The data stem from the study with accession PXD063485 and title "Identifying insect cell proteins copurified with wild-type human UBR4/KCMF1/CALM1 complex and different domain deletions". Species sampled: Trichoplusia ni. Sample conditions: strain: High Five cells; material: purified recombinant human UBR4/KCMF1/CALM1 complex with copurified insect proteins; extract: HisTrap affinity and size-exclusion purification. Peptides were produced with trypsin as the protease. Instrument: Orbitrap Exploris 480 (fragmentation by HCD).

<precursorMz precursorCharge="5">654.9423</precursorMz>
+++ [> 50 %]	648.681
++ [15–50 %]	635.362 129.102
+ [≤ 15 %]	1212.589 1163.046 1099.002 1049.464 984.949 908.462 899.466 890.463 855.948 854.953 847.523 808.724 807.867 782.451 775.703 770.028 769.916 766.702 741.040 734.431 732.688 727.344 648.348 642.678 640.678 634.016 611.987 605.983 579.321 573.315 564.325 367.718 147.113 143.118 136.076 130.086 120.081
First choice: KVTAFVPRDGC[Carbamidomethyl]LNHIEENDEVLVAGFGRK (very likely)
Monoisotopic mass: 3269.6615 Da | Mass error: +4.1 ppm | Explained intensity: 32% | Bond coverage: 8 of 28 | Protein's organism: Trichoplusia ni | Measured neutral mass: 3269.675 Da
Annotated peaks: y1-H2O 129.102; y6 635.362; b20+++ 775.703; y7 734.431; y5 564.325; b19+++ 732.688; y1 147.113; b20++ 1163.046; y1-NH3 130.086; imm(F) 120.081; b21+++ 808.724; b15++ 854.953; y7++ 367.718; b21++ 1212.589